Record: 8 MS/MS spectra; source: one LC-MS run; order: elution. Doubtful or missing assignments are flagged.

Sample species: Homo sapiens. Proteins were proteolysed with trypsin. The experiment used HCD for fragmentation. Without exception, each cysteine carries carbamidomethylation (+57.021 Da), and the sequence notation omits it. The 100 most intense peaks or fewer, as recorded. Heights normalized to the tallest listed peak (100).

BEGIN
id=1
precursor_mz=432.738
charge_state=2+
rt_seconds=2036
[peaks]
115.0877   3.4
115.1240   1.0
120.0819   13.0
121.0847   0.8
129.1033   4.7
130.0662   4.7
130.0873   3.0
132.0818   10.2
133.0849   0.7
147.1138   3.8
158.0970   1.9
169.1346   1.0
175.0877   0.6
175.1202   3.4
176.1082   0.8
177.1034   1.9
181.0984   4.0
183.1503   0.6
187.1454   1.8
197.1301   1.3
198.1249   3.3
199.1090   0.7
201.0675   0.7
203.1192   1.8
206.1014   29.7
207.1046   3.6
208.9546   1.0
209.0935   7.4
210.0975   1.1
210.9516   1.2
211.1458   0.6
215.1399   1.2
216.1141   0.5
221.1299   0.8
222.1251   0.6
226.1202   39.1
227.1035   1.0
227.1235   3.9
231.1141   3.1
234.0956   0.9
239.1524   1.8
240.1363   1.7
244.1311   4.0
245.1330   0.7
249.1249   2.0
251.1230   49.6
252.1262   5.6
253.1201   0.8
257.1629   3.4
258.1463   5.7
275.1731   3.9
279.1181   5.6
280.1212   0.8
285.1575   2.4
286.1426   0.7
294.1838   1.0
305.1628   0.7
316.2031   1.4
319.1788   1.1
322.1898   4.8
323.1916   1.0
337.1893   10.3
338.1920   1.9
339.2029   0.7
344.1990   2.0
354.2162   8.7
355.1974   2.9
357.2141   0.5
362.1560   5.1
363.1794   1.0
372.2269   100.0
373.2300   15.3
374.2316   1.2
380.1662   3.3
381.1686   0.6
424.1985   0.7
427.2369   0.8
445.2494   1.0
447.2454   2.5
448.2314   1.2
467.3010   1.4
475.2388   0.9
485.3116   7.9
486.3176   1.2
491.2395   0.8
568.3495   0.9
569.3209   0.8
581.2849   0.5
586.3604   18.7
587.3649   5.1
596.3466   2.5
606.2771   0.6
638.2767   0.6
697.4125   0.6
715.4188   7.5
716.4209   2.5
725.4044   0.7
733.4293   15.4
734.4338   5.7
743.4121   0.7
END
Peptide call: MFTLPQK
Probability: 99%
Cleavages seen: 6 of 6
Peaks accounted for:
F immonium: 120.0819
F immonium M+1: 121.0847
y1-H2O: 129.1033
y1-NH3: 130.0873
y1: 147.1138
internal LP-CO: 183.1503
internal TL-CO: 187.1454
internal TL-H2O: 197.1301
internal PQ-CO: 198.1249
internal LP: 211.1458
internal TL: 215.1399
internal FT-CO: 221.1299
internal PQ: 226.1202
internal PQ M+1: 227.1235
internal FT-H2O: 231.1141
internal FT: 249.1249
a2: 251.1230
a2 M+1: 252.1262
y2-H2O: 257.1629
y2-NH3: 258.1463
y2: 275.1731
b2: 279.1181
b2 M+1: 280.1212
internal LPQ: 339.2029
y3-H2O: 354.2162
y3-NH3: 355.1974
b3-H2O: 362.1560
y3: 372.2269
y3 M+1: 373.2300
y3 M+2: 374.2316
b3: 380.1662
b3 M+1: 381.1686
y4-H2O: 467.3010
b4-H2O: 475.2388
y4: 485.3116
y4 M+1: 486.3176
y5-H2O: 568.3495
y5: 586.3604
y5 M+1: 587.3649
y6-H2O: 715.4188
y6-H2O M+1: 716.4209
y6: 733.4293
y6 M+1: 734.4338

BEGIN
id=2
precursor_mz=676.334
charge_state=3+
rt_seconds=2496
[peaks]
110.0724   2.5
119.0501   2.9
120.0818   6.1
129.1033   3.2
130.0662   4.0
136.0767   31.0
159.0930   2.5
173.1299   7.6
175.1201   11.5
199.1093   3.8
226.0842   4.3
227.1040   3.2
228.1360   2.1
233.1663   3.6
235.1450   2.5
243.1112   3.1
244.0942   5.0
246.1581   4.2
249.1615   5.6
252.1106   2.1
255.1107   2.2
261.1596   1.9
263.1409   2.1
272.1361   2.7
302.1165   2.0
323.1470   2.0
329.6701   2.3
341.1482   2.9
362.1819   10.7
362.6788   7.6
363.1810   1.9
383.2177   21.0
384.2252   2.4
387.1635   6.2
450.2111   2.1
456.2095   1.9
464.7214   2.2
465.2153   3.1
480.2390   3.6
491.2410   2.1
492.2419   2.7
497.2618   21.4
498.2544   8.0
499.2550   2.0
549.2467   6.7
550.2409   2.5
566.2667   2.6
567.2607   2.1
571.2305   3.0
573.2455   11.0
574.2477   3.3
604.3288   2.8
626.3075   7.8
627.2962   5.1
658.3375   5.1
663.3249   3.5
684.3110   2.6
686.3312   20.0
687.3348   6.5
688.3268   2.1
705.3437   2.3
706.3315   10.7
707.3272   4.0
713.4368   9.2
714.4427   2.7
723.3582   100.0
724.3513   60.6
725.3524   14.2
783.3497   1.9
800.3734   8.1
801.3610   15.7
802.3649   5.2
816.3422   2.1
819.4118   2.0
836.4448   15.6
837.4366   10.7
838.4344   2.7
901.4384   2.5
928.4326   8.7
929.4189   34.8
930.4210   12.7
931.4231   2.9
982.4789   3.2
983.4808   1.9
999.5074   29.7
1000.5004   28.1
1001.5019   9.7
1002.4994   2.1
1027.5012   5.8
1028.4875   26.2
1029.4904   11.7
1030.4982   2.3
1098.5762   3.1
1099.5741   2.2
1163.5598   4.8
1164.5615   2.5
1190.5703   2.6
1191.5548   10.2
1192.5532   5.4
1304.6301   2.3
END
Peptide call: DRDWINQ[+0.9840]VYLPENHAR
Probability: 50%
Runners-up: DRDWIN[+0.9840]QVYLPENHAR (confidence 50%)
Peaks accounted for (best match):
H immonium: 110.0724
Y immonium: 136.0767
W immonium: 159.0930
y1: 175.1201
internal PE-CO: 199.1093
internal PE: 227.1040
internal IN: 228.1360
internal VY-CO: 235.1450
internal NQ[+0.9840]: 244.0942
y2: 246.1581
internal NH: 252.1106
b2-NH3: 255.1107
internal VY: 263.1409
b2: 272.1361
internal DW: 302.1165
internal NHA: 323.1470
internal PEN: 341.1482
y6++: 362.1819
y3: 383.2177
b3: 387.1635
b7-H2O++: 456.2095
b7++: 465.2153
y4-NH3: 480.2390
y4: 497.2618
internal PENHA: 549.2467
b4: 573.2455
b4 M+1: 574.2477
y5: 626.3075
a5: 658.3375
b5: 686.3312
b5 M+1: 687.3348
y6-H2O: 705.3437
y6-NH3: 706.3315
y6: 723.3582
b6-NH3: 783.3497
b6: 800.3734
y7-NH3: 819.4118
y7: 836.4448
b7: 929.4189
b7 M+1: 930.4210
b7 M+2: 931.4231
y8-NH3: 982.4789
y8-NH3 M+1: 983.4808
y8: 999.5074
b8: 1028.4875
b8 M+1: 1029.4904
b8 M+2: 1030.4982
y9: 1098.5762
y9 M+1: 1099.5741
a9: 1163.5598
a9 M+1: 1164.5615
b9: 1191.5548
b9 M+1: 1192.5532
b10: 1304.6301

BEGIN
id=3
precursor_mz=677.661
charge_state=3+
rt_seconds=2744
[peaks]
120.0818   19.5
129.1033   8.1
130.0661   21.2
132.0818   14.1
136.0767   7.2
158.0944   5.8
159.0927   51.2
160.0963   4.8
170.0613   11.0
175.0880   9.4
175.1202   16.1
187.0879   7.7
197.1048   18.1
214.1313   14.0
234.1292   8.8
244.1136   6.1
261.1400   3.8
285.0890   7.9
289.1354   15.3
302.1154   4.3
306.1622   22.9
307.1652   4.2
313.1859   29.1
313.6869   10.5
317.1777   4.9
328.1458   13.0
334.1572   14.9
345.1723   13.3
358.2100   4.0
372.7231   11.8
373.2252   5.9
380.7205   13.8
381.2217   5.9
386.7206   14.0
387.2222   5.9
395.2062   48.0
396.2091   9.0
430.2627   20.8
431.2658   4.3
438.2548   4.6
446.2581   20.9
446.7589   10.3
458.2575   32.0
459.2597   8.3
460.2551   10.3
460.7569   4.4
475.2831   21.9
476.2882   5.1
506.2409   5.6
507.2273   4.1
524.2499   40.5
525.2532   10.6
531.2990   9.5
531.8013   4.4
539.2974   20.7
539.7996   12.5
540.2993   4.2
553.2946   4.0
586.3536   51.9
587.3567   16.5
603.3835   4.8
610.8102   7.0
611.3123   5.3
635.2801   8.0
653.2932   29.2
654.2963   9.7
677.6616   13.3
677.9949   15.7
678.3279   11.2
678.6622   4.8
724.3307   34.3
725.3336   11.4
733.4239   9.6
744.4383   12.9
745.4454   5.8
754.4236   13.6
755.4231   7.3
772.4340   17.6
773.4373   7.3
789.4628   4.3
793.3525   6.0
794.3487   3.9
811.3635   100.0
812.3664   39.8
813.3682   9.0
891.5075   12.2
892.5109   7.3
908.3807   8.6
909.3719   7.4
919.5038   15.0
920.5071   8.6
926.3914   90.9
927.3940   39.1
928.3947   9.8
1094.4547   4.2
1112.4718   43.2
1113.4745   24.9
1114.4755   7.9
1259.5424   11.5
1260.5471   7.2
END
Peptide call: GRMIKWFWDSAEEGYR
Probability: 99%
Cleavages seen: 13 of 15
Peaks accounted for:
F immonium: 120.0818
Y immonium: 136.0767
y1-NH3: 158.0944
W immonium: 159.0927
W immonium M+1: 160.0963
y1: 175.1202
b2-NH3: 197.1048
b2: 214.1313
internal WD: 302.1154
internal WF-CO: 306.1622
internal WF-CO M+1: 307.1652
a3: 317.1777
b3-NH3: 328.1458
internal WF: 334.1572
b3: 345.1723
b6++: 386.7206
b6++ M+1: 387.2222
y3: 395.2062
y3 M+1: 396.2091
a4: 430.2627
a4 M+1: 431.2658
b4: 458.2575
b4 M+1: 459.2597
b7++: 460.2551
b7++ M+1: 460.7569
y4-H2O: 506.2409
y4-NH3: 507.2273
y4: 524.2499
y4 M+1: 525.2532
b8++: 553.2946
b5: 586.3536
b5 M+1: 587.3567
b9++: 610.8102
b9++ M+1: 611.3123
y5-H2O: 635.2801
y5: 653.2932
y5 M+1: 654.2963
precursor+++: 677.6616
precursor+++ M+1: 677.9949
precursor+++ M+2: 678.3279
precursor+++ M+3: 678.6622
y6: 724.3307
y6 M+1: 725.3336
a6: 744.4383
a6 M+1: 745.4454
b6-H2O: 754.4236
b6-H2O M+1: 755.4231
b6: 772.4340
b6 M+1: 773.4373
y7-H2O: 793.3525
y7-H2O M+1: 794.3487
y7: 811.3635
y7 M+1: 812.3664
y7 M+2: 813.3682
a7: 891.5075
a7 M+1: 892.5109
y8-H2O: 908.3807
y8-NH3: 909.3719
b7: 919.5038
b7 M+1: 920.5071
y8: 926.3914
y8 M+1: 927.3940
y8 M+2: 928.3947
y9-H2O: 1094.4547
y9: 1112.4718
y9 M+1: 1113.4745
y9 M+2: 1114.4755
y10: 1259.5424
y10 M+1: 1260.5471

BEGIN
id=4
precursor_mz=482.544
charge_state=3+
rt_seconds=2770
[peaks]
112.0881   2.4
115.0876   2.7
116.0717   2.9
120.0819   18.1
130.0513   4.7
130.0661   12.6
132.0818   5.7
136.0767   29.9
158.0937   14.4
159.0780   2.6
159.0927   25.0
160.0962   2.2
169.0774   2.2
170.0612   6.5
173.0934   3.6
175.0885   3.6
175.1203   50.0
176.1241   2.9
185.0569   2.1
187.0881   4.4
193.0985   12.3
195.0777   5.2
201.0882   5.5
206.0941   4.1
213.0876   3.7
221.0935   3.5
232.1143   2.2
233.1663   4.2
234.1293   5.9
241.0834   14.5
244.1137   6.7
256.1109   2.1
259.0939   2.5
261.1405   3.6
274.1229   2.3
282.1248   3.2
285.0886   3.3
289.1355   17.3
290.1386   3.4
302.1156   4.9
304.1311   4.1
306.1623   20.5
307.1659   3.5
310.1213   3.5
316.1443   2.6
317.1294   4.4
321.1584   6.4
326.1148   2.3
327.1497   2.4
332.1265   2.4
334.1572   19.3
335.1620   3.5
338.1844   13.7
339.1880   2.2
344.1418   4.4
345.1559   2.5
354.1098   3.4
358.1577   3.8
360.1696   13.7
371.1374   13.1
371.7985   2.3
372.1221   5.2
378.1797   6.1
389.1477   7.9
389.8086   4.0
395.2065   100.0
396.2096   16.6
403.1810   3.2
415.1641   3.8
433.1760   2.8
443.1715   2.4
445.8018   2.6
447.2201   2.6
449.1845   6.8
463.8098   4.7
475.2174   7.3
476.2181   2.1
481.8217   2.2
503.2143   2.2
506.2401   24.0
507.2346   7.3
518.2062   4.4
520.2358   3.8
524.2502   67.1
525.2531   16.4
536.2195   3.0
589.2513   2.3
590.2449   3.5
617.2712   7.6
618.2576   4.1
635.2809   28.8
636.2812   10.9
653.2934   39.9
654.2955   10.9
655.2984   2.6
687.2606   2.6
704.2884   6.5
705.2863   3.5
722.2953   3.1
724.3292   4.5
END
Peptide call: WFWDSAEEGYR
Probability: 99%
Cleavages seen: 8 of 10
Peaks accounted for:
R-NH3 immonium: 112.0881
F immonium: 120.0819
Y immonium: 136.0767
y1-NH3: 158.0937
internal SA: 159.0780
W immonium: 159.0927
W immonium M+1: 160.0962
internal AE-CO: 173.0934
y1: 175.1203
y1 M+1: 176.1241
internal GY-CO: 193.0985
internal AE: 201.0882
internal GY: 221.0935
internal EE-H2O: 241.0834
internal EE: 259.0939
internal WD-CO: 274.1229
internal WD: 302.1156
a2: 306.1623
a2 M+1: 307.1659
b2-H2O: 316.1443
y2-NH3: 321.1584
y5++: 327.1497
b2: 334.1572
b2 M+1: 335.1620
y2: 338.1844
y2 M+1: 339.1880
internal WDS-H2O: 371.1374
y3-NH3: 378.1797
internal WDS: 389.1477
y3: 395.2065
y3 M+1: 396.2096
internal FWD: 449.1845
y4-H2O: 506.2401
b3: 520.2358
y4: 524.2502
y4 M+1: 525.2531
internal FWDS: 536.2195
y5-H2O: 635.2809
y5-H2O M+1: 636.2812
y5: 653.2934
y5 M+1: 654.2955
y5 M+2: 655.2984
b5-H2O: 704.2884
b5-H2O M+1: 705.2863
b5: 722.2953
y6: 724.3292

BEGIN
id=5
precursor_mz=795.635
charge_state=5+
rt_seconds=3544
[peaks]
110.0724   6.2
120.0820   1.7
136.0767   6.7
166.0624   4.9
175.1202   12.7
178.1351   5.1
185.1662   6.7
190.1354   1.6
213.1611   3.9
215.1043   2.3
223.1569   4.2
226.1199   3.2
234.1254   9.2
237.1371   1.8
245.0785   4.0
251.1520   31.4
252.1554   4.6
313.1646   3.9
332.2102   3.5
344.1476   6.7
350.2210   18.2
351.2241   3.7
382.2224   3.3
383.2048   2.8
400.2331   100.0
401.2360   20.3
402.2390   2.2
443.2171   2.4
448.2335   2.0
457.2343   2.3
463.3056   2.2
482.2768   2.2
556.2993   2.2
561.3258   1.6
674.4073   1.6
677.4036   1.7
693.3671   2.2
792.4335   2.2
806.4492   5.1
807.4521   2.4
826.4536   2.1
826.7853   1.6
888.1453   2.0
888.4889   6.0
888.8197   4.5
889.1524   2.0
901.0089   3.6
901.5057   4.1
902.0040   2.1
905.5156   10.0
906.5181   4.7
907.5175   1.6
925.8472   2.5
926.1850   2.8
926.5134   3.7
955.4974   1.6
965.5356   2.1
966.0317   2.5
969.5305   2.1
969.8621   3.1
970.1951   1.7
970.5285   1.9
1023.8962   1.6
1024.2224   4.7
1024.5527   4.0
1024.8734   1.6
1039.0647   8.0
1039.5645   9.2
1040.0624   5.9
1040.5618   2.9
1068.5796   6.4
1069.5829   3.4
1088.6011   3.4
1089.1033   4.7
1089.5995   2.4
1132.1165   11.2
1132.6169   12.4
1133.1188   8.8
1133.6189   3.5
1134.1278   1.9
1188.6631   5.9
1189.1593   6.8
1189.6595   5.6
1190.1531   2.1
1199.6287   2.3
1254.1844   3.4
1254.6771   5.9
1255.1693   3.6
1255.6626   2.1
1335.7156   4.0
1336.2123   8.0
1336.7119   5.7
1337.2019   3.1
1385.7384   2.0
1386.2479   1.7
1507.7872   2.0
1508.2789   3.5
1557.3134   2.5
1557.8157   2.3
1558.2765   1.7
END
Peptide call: LHVIVDEVYMLSVFEKSVGYRSVLSLERLPDPQR
Probability: 90%
Cleavages seen: 10 of 33
Peaks accounted for:
H immonium: 110.0724
F immonium: 120.0820
Y immonium: 136.0767
y1: 175.1202
internal VI-CO: 185.1662
internal VI: 213.1611
internal VD: 215.1043
a2: 223.1569
internal PQ: 226.1199
internal HV: 237.1371
internal DE: 245.0785
b2: 251.1520
b2 M+1: 252.1554
b3-H2O: 332.2102
internal VDE: 344.1476
b3: 350.2210
b3 M+1: 351.2241
y3-H2O: 382.2224
y3-NH3: 383.2048
y3: 400.2331
y3 M+1: 401.2360
y3 M+2: 402.2390
internal VDEV: 443.2171
internal IVDE: 457.2343
b4: 463.3056
internal RLPD: 482.2768
b6: 677.4036
b7: 806.4492
b7 M+1: 807.4521
b8: 905.5156
b8 M+1: 906.5181
b8 M+2: 907.5175
y24+++: 925.8472
y24+++ M+1: 926.1850
y24+++ M+2: 926.5134
y25+++: 969.5305
y25+++ M+1: 969.8621
y25+++ M+2: 970.1951
y25+++ M+3: 970.5285
b9: 1068.5796
b9 M+1: 1069.5829
b10: 1199.6287

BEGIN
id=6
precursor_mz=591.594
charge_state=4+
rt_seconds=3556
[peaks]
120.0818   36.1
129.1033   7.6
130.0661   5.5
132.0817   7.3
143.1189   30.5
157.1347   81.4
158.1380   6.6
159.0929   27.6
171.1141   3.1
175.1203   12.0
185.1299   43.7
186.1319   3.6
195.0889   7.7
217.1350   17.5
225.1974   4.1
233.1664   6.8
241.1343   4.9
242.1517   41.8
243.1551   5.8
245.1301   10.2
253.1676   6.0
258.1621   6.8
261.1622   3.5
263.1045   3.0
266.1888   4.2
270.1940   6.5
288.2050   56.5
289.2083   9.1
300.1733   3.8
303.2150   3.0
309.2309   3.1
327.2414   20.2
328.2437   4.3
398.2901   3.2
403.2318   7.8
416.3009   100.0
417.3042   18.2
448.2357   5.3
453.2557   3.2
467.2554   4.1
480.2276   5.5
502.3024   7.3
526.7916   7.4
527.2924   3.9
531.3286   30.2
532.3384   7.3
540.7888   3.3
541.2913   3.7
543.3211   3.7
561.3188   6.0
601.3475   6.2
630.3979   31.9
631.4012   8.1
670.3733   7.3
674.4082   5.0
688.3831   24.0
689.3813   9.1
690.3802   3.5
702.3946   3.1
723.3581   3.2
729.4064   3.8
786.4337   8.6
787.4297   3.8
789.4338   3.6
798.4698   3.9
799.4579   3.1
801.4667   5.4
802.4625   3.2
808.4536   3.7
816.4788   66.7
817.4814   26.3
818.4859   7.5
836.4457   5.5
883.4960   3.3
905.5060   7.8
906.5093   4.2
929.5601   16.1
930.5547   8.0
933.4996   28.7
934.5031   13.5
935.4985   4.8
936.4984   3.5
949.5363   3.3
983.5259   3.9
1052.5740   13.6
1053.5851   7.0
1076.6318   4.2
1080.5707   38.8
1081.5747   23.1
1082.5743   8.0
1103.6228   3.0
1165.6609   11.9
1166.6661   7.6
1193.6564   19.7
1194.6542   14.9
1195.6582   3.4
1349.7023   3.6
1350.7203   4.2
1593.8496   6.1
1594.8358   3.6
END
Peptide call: ALGIPFLSRGAGFFIWVDLRK
Probability: 98%
Cleavages seen: 10 of 20
Peaks accounted for:
F immonium: 120.0818
y1-H2O: 129.1033
internal LG-CO: 143.1189
a2: 157.1347
a2 M+1: 158.1380
W immonium: 159.0929
internal LG: 171.1141
b2: 185.1299
b2 M+1: 186.1319
internal PF-CO: 217.1350
internal FL-CO: 233.1664
b3: 242.1517
b3 M+1: 243.1551
internal PF: 245.1301
internal FL: 261.1622
internal LR: 270.1940
internal IW: 300.1733
y2: 303.2150
y3-H2O: 398.2901
y3: 416.3009
y3 M+1: 417.3042
y4: 531.3286
internal PFLSR: 601.3475
y5: 630.3979
y5 M+1: 631.4012
y17+++: 670.3733
y6-H2O: 798.4698
y6-NH3: 799.4579
y6: 816.4788
y6 M+1: 817.4814
y6 M+2: 818.4859
y7: 929.5601
y8: 1076.6318

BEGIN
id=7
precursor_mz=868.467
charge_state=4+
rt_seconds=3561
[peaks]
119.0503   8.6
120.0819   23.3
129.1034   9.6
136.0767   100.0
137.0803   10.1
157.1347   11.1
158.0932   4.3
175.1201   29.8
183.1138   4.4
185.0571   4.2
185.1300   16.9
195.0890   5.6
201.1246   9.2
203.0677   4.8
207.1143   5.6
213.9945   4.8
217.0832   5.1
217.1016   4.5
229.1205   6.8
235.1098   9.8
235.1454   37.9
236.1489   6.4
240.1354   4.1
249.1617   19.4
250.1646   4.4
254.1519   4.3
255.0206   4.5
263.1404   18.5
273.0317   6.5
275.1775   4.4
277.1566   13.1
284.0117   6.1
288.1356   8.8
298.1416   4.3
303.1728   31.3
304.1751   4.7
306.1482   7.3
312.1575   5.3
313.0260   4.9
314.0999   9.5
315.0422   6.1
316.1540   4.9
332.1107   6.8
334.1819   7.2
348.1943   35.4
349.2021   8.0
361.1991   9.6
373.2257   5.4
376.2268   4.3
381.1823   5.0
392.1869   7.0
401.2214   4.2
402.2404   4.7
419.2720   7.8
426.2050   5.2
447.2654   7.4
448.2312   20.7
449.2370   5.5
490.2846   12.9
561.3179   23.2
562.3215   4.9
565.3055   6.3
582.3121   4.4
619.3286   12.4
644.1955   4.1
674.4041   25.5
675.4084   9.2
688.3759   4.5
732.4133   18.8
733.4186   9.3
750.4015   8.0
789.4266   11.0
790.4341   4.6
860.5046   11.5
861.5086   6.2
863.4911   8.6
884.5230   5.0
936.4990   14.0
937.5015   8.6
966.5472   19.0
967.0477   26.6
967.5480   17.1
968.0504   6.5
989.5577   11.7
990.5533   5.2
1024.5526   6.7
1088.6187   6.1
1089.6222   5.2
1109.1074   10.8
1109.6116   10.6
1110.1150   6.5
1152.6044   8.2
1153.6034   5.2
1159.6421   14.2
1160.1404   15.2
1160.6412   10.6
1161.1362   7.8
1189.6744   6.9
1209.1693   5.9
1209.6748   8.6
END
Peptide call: LAYVYLDSEVTGLDTRPFQLTVEKLEMALR
Probability: 99%
Cleavages seen: 15 of 29
Peaks accounted for:
F immonium: 120.0819
Y immonium: 136.0767
Y immonium M+1: 137.0803
a2: 157.1347
y1-NH3: 158.0932
y1: 175.1201
b2: 185.1300
internal LDS-H2O: 298.1416
internal DSE-H2O: 314.0999
internal LDS: 316.1540
internal DSE: 332.1107
b3: 348.1943
internal VYL: 376.2268
internal YLD: 392.1869
internal YVY: 426.2050
b4: 447.2654
y4: 490.2846
y5: 619.3286
y6: 732.4133
y6 M+1: 733.4186
y7: 860.5046
y7 M+1: 861.5086
y16++: 966.5472
y16++ M+1: 967.0477
y16++ M+2: 967.5480
y16++ M+3: 968.0504
y8: 989.5577
y8 M+1: 990.5533
y9: 1088.6187
y9 M+1: 1089.6222
y19++: 1109.1074
y19++ M+1: 1109.6116
y19++ M+2: 1110.1150
y20++: 1159.6421
y20++ M+1: 1160.1404
y20++ M+2: 1160.6412
y20++ M+3: 1161.1362
y10: 1189.6744
y21++: 1209.1693
y21++ M+1: 1209.6748

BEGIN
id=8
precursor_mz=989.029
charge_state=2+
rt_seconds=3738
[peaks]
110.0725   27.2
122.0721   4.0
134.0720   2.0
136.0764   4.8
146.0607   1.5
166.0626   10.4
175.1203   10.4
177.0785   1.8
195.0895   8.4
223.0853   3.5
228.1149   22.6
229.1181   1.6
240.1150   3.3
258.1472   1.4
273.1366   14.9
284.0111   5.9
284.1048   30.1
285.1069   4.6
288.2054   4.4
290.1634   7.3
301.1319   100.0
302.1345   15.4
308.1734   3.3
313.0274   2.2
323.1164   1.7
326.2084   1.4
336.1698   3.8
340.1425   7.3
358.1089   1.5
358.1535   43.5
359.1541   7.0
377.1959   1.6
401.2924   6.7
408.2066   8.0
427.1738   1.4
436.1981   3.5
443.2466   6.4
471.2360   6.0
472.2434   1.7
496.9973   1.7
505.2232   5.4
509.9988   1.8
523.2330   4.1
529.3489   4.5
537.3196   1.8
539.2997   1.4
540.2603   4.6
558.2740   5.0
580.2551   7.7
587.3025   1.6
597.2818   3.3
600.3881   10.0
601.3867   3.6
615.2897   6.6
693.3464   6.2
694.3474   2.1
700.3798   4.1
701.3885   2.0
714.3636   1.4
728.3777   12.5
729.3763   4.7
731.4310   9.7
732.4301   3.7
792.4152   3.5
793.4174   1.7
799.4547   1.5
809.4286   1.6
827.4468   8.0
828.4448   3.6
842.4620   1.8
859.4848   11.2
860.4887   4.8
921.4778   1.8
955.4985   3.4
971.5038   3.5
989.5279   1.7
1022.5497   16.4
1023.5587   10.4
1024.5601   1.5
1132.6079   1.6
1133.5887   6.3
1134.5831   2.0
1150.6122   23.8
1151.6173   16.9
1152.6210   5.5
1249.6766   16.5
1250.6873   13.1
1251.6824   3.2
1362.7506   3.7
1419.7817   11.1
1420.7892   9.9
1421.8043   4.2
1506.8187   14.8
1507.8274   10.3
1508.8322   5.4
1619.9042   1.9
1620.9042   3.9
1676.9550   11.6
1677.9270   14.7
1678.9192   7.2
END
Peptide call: YHGLSGLVQYQMAQLLR
Probability: 99%
Cleavages seen: 15 of 16
Peaks accounted for:
H immonium: 110.0725
Y immonium: 136.0764
y1: 175.1203
internal HG: 195.0895
internal GLS: 258.1472
a2: 273.1366
y2: 288.2054
b2: 301.1319
b2 M+1: 302.1345
internal HGL: 308.1734
b3-H2O: 340.1425
b3: 358.1535
b3 M+1: 359.1541
y3: 401.2924
a4: 443.2466
b4: 471.2360
b4 M+1: 472.2434
y4: 529.3489
b5-H2O: 540.2603
b5: 558.2740
b6-H2O: 597.2818
y5: 600.3881
y5 M+1: 601.3867
b6: 615.2897
a7: 700.3798
a7 M+1: 701.3885
b7: 728.3777
b7 M+1: 729.3763
y6: 731.4310
y6 M+1: 732.4301
a8: 799.4547
b8-H2O: 809.4286
b8: 827.4468
b8 M+1: 828.4448
y7-NH3: 842.4620
y7: 859.4848
y7 M+1: 860.4887
b9: 955.4985
y8: 1022.5497
y8 M+1: 1023.5587
y8 M+2: 1024.5601
y9-NH3: 1133.5887
y9-NH3 M+1: 1134.5831
y9: 1150.6122
y9 M+1: 1151.6173
y9 M+2: 1152.6210
y10: 1249.6766
y10 M+1: 1250.6873
y10 M+2: 1251.6824
y11: 1362.7506
y12: 1419.7817
y12 M+1: 1420.7892
y12 M+2: 1421.8043
y13: 1506.8187
y13 M+1: 1507.8274
y13 M+2: 1508.8322
y14: 1619.9042